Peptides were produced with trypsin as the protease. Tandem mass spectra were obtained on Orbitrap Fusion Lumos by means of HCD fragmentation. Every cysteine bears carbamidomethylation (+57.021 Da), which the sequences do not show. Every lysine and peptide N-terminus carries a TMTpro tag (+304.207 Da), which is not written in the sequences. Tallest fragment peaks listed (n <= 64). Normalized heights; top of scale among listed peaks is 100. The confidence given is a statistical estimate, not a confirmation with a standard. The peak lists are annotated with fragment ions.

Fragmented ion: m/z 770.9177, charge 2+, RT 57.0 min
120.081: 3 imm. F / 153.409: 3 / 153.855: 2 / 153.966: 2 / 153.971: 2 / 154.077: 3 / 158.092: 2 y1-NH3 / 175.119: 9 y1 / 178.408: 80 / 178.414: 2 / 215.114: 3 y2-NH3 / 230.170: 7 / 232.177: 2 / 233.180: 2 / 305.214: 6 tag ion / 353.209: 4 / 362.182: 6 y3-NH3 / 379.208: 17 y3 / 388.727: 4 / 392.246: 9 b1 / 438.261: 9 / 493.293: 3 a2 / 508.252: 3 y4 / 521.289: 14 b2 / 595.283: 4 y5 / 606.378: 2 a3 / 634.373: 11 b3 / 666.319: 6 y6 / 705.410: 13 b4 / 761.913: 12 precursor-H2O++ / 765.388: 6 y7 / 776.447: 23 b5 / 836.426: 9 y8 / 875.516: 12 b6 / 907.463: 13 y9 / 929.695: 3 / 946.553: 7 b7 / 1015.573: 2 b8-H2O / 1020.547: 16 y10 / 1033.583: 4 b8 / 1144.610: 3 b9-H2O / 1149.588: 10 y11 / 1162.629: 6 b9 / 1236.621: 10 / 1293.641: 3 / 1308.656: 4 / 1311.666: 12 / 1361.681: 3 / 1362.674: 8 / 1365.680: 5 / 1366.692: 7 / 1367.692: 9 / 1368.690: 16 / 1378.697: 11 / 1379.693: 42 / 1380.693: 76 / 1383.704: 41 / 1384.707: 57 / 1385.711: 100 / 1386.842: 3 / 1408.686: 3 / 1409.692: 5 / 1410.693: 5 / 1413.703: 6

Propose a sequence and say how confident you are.
SELAAVASEFGR - 0.99

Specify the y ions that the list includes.
y1, y3, y4, y5, y6, y7, y8, y9, y10 and y11.